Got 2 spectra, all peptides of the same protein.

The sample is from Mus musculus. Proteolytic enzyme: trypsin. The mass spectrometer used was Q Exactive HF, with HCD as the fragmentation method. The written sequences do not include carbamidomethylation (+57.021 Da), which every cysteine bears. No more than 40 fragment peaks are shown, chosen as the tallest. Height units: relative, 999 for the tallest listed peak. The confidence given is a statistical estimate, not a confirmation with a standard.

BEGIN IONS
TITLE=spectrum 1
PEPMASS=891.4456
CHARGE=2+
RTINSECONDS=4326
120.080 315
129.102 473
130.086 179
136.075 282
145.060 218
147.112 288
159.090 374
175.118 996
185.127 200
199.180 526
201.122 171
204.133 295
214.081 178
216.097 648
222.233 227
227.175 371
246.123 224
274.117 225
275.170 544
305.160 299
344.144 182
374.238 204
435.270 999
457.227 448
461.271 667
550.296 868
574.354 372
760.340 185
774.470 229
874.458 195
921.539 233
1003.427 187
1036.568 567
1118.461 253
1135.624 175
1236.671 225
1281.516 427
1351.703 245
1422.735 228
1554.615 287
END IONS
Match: GSSQADTVDFSIISVAGK (0.99)
Marked peaks:
120.08	immonium F
129.10	y1-H2O
130.09	y1-NH3
145.06	b2
147.11	y1
204.13	y2
214.08	b3-H2O
275.17	y3
374.24	y4
461.27	y5
574.35	y6
774.47	y8
921.54	y9
1036.57	y10
1135.62	y11
1236.67	y12
1351.70	y13
1422.74	y14

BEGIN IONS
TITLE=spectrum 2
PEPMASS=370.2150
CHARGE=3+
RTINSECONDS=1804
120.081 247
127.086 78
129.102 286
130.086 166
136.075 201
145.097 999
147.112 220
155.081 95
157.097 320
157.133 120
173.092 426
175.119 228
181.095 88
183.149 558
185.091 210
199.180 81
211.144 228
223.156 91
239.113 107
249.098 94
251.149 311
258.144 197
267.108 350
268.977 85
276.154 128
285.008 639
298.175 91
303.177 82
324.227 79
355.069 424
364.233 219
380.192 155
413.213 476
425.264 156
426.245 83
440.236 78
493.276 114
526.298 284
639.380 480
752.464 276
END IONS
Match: TASPIILHEK (0.99)
Marked peaks:
129.10	y1-H2O
130.09	y1-NH3
145.10	a2
147.11	y1
155.08	b2-H2O
157.10	int. SP-CO
173.09	b2
183.15	int. PI-CO
185.09	int. SP
211.14	int. PI
223.16	int. LH-CO
239.11	int. HE-CO
249.10	int. HE-H2O
251.15	int. LH
258.14	y2-H2O
267.11	int. HE
276.15	y2
298.18	int. SPI
324.23	int. PII
364.23	int. ILH
380.19	int. LHE
413.21	y3
425.26	y7++
493.28	int. ILHE
526.30	y4
639.38	y5
752.46	y6

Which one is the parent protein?
Mediator of RNA polymerase II transcription subunit 1 (Med1, Q925J9).